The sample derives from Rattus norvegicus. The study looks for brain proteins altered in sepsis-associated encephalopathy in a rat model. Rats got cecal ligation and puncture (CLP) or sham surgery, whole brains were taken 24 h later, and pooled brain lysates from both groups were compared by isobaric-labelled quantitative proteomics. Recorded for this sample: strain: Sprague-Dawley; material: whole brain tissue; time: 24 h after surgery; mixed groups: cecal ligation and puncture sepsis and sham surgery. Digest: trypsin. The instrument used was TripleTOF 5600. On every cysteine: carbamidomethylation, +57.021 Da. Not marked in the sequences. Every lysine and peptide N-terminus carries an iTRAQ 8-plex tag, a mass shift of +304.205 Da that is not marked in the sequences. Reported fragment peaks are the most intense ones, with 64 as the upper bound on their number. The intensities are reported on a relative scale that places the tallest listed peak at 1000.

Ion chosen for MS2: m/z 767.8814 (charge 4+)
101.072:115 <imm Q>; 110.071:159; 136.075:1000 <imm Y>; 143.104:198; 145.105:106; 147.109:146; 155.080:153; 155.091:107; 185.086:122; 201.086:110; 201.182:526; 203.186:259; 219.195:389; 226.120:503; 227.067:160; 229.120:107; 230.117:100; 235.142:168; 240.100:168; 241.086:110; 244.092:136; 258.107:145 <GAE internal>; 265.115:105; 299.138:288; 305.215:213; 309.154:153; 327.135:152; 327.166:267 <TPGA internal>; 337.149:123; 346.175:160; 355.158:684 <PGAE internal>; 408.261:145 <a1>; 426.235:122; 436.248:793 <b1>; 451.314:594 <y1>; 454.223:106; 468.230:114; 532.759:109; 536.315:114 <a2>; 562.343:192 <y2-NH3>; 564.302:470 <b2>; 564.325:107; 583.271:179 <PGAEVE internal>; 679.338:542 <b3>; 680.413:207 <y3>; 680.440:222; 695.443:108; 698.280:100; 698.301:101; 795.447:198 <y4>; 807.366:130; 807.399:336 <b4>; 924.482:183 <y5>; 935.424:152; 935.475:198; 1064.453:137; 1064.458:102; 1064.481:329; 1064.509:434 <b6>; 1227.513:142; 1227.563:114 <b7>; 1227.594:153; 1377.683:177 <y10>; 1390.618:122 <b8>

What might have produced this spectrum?
  MQDQQEYYVTTPGAEVEDTQK (0.99)

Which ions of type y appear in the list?
y1, y3, y4, y5 and y10.